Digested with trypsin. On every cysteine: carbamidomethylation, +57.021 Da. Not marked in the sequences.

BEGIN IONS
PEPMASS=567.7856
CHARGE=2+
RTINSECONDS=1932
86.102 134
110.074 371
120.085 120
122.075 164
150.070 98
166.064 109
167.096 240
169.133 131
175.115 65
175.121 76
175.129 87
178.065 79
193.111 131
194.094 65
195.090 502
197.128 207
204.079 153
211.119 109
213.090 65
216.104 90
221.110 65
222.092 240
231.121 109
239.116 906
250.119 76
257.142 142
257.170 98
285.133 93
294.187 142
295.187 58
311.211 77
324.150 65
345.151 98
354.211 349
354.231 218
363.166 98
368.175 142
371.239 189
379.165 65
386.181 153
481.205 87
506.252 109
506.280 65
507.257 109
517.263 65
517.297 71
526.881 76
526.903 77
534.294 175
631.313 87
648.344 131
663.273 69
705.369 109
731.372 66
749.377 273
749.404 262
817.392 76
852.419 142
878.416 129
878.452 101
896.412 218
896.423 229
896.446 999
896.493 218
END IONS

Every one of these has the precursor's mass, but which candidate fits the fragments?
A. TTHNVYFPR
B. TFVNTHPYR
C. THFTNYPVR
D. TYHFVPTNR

C
The b and y ions that match come to 2 for A, 2 for B, 9 for C and 2 for D.

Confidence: 99%
Fragment matches: 110.07 Imm-H, 169.13 internal PV-CO, 175.12 y1, 197.13 internal PV, 211.12 a2, 239.12 b2, 285.13 internal HF, 354.21 y3-NH3, 363.17 internal FTN, 368.18 b3-H2O, 371.24 y3, 386.18 b3, 517.26 y8(2+), 534.29 y4, 631.31 y5-NH3, 648.34 y5, 731.37 y6-H2O, 749.40 y6, 878.45 y7-H2O, 896.45 y7